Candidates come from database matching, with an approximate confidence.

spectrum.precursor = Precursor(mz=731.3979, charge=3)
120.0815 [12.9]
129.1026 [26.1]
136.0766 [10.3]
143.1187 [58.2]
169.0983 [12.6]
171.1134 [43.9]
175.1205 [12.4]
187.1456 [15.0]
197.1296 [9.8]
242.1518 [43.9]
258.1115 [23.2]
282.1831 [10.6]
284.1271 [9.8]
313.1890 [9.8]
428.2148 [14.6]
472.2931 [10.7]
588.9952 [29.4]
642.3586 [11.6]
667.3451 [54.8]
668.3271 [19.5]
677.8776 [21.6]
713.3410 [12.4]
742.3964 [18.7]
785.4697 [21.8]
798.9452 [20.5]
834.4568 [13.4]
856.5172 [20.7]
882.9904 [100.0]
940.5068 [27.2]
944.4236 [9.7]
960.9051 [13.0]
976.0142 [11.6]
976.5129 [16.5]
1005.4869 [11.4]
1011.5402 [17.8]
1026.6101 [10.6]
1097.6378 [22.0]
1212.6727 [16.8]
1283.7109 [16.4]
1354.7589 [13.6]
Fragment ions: 143.1187 a2, 169.0983 internal-PA, 171.1134 b2, 175.1205 y1, 197.1296 internal-PV, 242.1518 b3, 258.1115 internal-AAD, 282.1831 internal-PAL, 284.1271 internal-ADP, 313.1890 b4, 428.2148 b5, 472.2931 y4, 642.3586 y14(2+), 677.8776 y15(2+), 742.3964 y16(2+), 785.4697 y8, 798.9452 y17(2+), 834.4568 y18(2+), 882.9904 y19(2+), 940.5068 y20(2+), 976.0142 y21(2+), 976.5129 y21(2+) iso1, 1011.5402 y22(2+), 1026.6101 y11, 1097.6378 y12, 1212.6727 y13, 1283.7109 y14, 1354.7589 y15
ID: GIAADPALEAADAGLAGAGKTPVR
Confidence: confident
Modifications: none | Monoisotopic mass: 2191.1597 Da | Precursor mass error: +5.5 ppm | Explained intensity: 72% | Precursor neutral mass: 2191.172 Da

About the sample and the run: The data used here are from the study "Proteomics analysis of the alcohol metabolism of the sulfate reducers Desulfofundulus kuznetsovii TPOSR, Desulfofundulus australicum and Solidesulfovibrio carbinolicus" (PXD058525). The proteins had been digested by trypsin. How were the spectra acquired? On Orbitrap Exploris 480, using HCD.